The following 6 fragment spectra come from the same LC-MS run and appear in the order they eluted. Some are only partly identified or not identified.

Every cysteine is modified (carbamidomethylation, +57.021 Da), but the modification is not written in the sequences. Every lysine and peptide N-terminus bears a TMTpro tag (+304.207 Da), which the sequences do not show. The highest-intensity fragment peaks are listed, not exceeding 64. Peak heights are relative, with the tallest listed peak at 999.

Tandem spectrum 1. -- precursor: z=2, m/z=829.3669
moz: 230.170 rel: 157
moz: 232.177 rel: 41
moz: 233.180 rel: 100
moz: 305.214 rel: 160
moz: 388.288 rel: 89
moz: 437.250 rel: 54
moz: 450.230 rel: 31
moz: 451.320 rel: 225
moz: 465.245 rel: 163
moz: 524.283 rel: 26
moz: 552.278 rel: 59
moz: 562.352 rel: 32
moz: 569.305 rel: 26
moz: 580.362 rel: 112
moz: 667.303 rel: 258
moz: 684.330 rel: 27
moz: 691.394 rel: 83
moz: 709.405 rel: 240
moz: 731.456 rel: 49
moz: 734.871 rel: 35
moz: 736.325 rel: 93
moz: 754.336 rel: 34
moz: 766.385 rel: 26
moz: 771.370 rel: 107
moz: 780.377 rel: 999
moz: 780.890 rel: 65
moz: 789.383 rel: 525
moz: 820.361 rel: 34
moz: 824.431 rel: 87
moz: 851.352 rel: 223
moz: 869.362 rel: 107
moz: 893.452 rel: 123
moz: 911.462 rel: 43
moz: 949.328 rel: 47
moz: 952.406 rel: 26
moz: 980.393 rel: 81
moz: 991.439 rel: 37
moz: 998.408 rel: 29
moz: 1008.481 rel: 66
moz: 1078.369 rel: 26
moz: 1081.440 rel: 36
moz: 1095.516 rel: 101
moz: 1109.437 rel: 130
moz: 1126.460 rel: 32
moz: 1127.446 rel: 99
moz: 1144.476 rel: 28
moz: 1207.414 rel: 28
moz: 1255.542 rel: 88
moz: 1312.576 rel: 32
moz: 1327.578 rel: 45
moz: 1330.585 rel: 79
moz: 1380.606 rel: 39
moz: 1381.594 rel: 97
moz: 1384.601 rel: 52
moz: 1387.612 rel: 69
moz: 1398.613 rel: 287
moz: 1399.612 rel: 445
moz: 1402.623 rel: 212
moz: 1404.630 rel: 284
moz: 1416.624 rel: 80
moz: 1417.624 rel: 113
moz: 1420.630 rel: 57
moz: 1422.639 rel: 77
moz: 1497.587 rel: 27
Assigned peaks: y1 +K at 451.320; y2 +E at 580.362; y3 +E at 709.405; y4 +D at 824.431; y5 +S[Phospho] at 991.439; b1 +C at 465.245; b2 +S at 552.278; b3 +D at 667.303; b5 +S[Phospho]D at 949.328; b6 +E at 1078.369; b7 +E at 1207.414; y2-H2O at 562.352; y3-H2O at 691.394; y5-H3PO4 at 893.452; y6-H3PO4 at 1008.481; y7-H3PO4 at 1095.516; b4-H3PO4 at 736.325; b5-H3PO4 at 851.352; b6-H3PO4 at 980.393; b7-H3PO4 at 1109.437; a1 at 437.250; a2 at 524.283; prec-H3PO4++ at 780.377; prec-H2O++ at 820.361; intact tag at 305.214
Interpretation: CSDS[Phospho]DEEK - 99%
Explained intensity: 48%
Precursor neutral mass: 1656.719 Da

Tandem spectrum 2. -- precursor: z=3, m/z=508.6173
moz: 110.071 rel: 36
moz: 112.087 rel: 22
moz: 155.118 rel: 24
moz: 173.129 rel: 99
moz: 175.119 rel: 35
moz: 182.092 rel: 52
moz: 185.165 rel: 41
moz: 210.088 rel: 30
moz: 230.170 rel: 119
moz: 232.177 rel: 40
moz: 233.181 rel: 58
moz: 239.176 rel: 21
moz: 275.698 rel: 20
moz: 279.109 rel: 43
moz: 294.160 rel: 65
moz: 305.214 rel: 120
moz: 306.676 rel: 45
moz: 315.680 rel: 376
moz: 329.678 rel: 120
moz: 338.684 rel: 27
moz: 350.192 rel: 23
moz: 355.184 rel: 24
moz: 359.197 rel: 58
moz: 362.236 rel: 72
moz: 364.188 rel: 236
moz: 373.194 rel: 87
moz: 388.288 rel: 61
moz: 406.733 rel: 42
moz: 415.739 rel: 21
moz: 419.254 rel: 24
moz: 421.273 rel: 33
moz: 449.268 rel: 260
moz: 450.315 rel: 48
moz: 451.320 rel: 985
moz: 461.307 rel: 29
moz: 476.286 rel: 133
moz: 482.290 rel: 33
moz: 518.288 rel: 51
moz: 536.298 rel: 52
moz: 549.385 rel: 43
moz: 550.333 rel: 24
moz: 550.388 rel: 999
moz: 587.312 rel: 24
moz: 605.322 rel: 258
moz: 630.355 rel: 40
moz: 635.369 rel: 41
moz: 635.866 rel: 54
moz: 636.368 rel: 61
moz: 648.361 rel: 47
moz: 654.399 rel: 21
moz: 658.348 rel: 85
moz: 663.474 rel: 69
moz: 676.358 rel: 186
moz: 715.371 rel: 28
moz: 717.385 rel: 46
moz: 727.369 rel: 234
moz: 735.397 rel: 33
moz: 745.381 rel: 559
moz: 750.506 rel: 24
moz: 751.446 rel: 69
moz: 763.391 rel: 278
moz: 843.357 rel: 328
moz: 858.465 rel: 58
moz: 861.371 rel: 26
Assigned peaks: y1 +K at 451.320; y2 +V at 550.388; y2++ at 275.698; y3 +I at 663.474; y4 +S at 750.506; y7+++ +SS[Phospho]A at 359.197; b1 +G at 362.236; b2 +S at 449.268; b3 +S at 536.298; b6 +S[Phospho]AS at 861.371; b3-H2O at 518.288; b4-H3PO4 at 605.322; b5-H3PO4 at 676.358; b6-H3PO4 at 763.391; b6-H2O at 843.357; a2 at 421.273; intact tag at 305.214
Interpretation: GSSS[Phospho]ASIVK - 90% / GSS[Phospho]SASIVK - 5%
The fragments leave the site open.
Explained intensity: 52%
Precursor neutral mass: 1522.830 Da

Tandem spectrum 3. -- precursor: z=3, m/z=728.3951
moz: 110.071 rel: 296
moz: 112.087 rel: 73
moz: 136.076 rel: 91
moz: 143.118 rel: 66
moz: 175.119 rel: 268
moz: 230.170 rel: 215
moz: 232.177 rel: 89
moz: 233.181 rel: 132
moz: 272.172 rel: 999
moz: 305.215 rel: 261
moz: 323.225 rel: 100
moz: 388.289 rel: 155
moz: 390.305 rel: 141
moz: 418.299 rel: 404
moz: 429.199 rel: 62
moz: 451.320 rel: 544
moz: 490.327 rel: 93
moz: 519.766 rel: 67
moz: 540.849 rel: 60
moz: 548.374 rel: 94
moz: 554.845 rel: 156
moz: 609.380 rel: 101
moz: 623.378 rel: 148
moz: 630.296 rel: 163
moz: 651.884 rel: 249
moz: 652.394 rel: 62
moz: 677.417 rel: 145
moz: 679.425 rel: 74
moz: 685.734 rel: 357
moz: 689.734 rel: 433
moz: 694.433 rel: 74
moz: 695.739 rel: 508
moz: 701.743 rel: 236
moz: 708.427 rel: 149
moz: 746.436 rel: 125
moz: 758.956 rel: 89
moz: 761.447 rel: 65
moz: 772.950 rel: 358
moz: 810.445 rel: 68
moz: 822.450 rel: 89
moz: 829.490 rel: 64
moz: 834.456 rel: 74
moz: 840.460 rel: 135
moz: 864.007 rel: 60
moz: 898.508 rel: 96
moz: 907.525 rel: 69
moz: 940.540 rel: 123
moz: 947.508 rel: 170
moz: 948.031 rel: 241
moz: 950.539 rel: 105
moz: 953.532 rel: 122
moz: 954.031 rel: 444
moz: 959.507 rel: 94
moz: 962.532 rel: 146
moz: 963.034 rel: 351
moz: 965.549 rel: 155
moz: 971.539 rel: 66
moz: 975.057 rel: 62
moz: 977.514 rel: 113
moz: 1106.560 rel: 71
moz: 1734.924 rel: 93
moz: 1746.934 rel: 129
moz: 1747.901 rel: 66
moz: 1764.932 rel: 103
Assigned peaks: y1 +R at 175.119; y2 +P at 272.172; b1 +L at 418.299; b3++ +KE at 490.327; b4++ +E at 554.845; b5++ +H at 623.378; b6++ +G at 651.884; b7++ +I at 708.427; b8++ +E at 772.950; b9++ +L at 829.490; y8-H3PO4 at 840.460; y9-H3PO4 at 977.514; y10-H3PO4 at 1106.560; y12-H3PO4++ at 834.456; b10-H2O++ at 864.007; b11-H3PO4++ at 907.525; b11-H2O++ at 947.508; a1 at 390.305; prec-H3PO4+++ at 695.739; H immonium at 110.071; R-NH3 immonium at 112.087; intact tag at 305.215
Interpretation: LKEEHGIELSS[Phospho]PR - 75% / LKEEHGIELS[Phospho]SPR - 20%
The fragments leave the site open.
Precursor neutral mass: 2182.163 Da

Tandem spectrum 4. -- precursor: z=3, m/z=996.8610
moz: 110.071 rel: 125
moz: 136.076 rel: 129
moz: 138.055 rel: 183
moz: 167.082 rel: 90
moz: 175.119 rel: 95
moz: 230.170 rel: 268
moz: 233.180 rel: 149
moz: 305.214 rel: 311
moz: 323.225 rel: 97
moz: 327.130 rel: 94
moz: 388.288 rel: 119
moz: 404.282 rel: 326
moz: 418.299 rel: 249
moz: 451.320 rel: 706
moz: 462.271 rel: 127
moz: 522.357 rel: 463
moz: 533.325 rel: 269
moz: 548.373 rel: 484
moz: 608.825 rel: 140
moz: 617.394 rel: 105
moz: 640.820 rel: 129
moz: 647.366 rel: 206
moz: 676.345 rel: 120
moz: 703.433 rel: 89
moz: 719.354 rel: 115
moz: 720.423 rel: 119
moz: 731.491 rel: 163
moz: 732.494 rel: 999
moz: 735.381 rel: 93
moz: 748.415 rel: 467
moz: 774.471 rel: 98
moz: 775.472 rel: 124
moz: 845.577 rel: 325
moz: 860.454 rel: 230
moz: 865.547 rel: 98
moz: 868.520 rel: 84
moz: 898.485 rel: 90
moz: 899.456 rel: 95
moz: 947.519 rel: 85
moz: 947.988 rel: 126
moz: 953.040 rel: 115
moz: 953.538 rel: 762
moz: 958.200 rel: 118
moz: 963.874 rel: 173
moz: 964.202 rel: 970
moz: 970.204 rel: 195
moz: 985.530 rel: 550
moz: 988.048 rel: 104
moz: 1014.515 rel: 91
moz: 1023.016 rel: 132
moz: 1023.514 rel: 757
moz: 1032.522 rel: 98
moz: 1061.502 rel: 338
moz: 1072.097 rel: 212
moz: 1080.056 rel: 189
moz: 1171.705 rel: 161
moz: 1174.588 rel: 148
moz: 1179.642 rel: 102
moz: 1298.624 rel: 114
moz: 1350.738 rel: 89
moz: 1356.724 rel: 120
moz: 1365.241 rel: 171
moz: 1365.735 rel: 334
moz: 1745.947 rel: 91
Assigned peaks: y1 +K at 451.320; y2 +A at 522.357; y4 +PI at 732.494; y5 +I at 845.577; y8 +PND at 1171.705; y15++ at 953.538; b1 +L at 418.299; b2 +D at 533.325; b3 +N at 647.366; b4 +T at 748.415; y16-H3PO4++ at 988.048; y18-H3PO4++ at 1072.097; b7-H3PO4 at 985.530; b9-H3PO4 at 1179.642; b14-H3PO4++ at 860.454; b17-H3PO4++ at 1023.514; b18-H3PO4++ at 1080.056; a4 at 720.423; prec-H3PO4+++ at 964.202; int PND at 327.130; intact tag at 305.214
Interpretation: LDNTPAS[Phospho]PPRSPAEPNDIPIAK - 98%
Explained intensity: 57%
Precursor neutral mass: 2987.561 Da

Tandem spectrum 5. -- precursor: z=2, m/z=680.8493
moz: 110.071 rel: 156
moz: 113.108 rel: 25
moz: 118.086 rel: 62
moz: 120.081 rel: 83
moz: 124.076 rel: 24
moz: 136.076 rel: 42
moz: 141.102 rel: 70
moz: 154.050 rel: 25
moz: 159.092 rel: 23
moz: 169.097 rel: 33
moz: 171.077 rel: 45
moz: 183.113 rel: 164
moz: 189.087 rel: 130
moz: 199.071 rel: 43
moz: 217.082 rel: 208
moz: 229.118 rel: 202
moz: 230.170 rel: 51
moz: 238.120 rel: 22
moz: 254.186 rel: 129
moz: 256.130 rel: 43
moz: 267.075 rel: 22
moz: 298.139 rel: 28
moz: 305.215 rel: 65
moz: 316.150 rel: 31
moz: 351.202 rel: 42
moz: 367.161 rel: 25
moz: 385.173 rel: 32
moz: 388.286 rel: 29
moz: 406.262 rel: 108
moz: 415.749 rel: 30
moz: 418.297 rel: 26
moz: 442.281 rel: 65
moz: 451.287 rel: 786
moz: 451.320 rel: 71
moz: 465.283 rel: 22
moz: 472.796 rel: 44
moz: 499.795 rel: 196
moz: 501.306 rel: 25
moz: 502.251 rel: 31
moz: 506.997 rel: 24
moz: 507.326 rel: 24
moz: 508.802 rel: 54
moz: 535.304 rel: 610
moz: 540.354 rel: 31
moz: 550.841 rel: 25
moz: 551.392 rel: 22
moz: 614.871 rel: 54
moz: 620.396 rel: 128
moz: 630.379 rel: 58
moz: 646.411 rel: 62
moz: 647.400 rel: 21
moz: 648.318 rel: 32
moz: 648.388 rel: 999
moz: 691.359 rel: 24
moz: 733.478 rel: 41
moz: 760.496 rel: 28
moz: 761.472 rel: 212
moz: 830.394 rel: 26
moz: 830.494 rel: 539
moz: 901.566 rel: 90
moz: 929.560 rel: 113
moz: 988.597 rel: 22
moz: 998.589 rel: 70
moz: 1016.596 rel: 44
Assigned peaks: y1 +V at 118.086; b1 +T at 406.262; b2 +E at 535.304; b3 +L at 648.388; b4 +I at 761.472; y2-H2O at 229.118; y3-H2O at 316.150; y5-H3PO4 at 502.251; b3-H2O at 630.379; b5-H3PO4 at 830.494; b6-H3PO4 at 929.560; b7-H3PO4 at 1016.596; a3 at 620.396; a4 at 733.478; int SE-CO at 189.087; int SE-H2O at 199.071; int SE at 217.082; int S[Phospho]V at 267.075; intact tag at 305.215
Interpretation: TELIS[Phospho]VSEV - 99%
Explained intensity: 55%
Precursor neutral mass: 1359.684 Da

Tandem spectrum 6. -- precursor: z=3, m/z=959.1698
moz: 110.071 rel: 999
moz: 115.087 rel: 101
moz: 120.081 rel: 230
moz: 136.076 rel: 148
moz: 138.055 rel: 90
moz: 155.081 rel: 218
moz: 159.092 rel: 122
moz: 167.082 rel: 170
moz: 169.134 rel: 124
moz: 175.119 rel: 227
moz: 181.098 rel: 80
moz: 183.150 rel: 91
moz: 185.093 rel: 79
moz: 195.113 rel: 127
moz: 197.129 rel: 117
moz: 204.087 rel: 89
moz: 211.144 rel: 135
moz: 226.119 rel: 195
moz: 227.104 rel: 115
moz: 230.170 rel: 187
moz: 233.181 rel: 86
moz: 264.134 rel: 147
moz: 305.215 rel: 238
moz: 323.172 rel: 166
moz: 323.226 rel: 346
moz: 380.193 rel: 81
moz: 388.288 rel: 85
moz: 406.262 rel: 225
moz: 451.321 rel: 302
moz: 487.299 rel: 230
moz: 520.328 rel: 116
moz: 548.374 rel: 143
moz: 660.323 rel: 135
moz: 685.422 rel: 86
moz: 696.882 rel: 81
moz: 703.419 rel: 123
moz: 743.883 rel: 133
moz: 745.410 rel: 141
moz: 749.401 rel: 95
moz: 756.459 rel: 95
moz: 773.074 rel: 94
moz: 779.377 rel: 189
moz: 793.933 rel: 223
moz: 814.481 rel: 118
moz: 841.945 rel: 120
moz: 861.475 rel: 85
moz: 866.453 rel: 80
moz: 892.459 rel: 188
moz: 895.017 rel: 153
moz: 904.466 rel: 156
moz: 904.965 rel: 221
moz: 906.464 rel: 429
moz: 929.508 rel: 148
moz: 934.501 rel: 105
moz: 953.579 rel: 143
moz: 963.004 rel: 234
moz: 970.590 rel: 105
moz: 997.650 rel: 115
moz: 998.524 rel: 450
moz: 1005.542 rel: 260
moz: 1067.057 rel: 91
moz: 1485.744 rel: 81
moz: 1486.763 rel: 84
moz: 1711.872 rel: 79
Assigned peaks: y1 +R at 175.119; y4 +VNV at 487.299; y7 +VLD at 814.481; y8 +D at 929.508; y13 at 1485.744; y16++ +PPQ at 904.466; b1 +T at 406.262; b4-H2O at 685.422; b5-H2O at 756.459; b7-H3PO4 at 970.590; intact tag at 305.215; y16++ iso1 at 904.965
Interpretation: TPSLALT[Phospho]PPQAEQEVDVLDVNVR - 70% / TPS[Phospho]LALTPPQAEQEVDVLDVNVR - 20%
The fragments leave the site open.
Precursor neutral mass: 2874.488 Da

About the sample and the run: The sample originates from Homo sapiens. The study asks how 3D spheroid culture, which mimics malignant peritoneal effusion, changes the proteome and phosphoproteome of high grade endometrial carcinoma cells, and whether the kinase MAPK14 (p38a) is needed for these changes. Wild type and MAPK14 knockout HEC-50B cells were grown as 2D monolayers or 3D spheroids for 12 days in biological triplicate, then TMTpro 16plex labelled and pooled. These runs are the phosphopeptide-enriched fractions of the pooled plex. The digestion used trypsin. For these measurements the instrument was Orbitrap Exploris 480 and fragmentation was done by HCD.